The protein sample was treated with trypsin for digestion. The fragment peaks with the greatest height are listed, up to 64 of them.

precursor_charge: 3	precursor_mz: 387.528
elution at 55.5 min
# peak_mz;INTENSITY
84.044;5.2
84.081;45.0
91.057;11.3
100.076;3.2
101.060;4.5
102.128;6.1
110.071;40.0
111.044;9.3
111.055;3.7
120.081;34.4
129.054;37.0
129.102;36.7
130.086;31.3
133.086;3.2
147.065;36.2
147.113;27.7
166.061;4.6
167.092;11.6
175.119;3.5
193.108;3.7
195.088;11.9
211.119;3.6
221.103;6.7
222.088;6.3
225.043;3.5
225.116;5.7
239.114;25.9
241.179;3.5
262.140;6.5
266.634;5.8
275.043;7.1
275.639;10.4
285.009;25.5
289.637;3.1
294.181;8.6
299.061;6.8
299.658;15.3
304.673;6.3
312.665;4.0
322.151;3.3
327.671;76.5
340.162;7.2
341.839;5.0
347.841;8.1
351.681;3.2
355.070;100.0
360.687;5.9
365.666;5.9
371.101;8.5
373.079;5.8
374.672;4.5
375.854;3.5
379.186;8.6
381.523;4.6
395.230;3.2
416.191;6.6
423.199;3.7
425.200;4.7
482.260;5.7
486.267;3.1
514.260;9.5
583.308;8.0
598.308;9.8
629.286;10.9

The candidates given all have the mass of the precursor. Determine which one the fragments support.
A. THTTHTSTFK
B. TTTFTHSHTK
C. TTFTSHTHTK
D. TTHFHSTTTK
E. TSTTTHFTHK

Best fit: A
b and y ions matched: 9 for A, 1 for B, 2 for C, 2 for D and 2 for E.

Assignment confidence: 99%
Assignments:
84.081: Imm-K-NH3
110.071: Imm-H
111.055: b2-H2O 2+
120.081: Imm-F
129.102: y1-H2O
130.086: y1-NH3
147.113: y1
211.119: a2
221.103: b2-H2O
239.114: b2
289.637: b5 2+
294.181: y2
322.151: b3-H2O
340.162: b3
351.681: y6-H2O 2+
360.687: y6 2+
374.672: b7-H2O 2+
381.523: parent-H2O 3+
395.230: y3
423.199: b4-H2O
425.200: b8-H2O 2+
482.260: y4
583.308: y5